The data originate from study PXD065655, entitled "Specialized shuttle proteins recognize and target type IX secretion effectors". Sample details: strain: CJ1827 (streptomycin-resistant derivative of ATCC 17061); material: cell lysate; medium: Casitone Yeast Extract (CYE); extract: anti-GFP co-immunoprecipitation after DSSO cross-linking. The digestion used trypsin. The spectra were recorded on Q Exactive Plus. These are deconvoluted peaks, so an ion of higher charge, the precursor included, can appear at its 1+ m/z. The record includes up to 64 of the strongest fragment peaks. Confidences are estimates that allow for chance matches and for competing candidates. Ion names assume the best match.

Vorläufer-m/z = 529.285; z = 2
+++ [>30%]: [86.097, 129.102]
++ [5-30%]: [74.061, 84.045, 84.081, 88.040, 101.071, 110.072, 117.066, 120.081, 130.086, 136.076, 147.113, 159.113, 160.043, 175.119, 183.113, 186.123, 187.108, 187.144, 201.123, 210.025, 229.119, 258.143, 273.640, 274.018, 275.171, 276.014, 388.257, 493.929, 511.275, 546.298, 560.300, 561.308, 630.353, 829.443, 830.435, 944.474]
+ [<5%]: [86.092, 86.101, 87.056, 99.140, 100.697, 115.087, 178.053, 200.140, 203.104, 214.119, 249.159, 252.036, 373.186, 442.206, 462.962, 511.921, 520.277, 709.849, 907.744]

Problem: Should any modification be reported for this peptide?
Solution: No, none to report.

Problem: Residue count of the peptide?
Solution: A total of 9 residues.

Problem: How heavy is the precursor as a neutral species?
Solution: It is 1056.555 Da, since (m/z − 1.00728) × 2 gives that value.

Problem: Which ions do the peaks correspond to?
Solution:
147.113 y1
275.171 y2
388.257 y3
630.353 y5
829.443 y7
944.474 y8
229.119 b2
129.102 y1-H2O
130.086 y1-NH3
258.143 y2-NH3
201.123 a2
520.277 p-H2O++
442.206 internal-AQNQ
84.045 immonium Q-NH3
84.081 immonium K-NH3
86.097 immonium L/I
87.056 immonium N
88.040 immonium D
101.071 immonium Q

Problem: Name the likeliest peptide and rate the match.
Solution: {"LDAQNQLQK": "secure, 99%"}

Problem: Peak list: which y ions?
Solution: y1, y2, y3, y5, y7 and y8.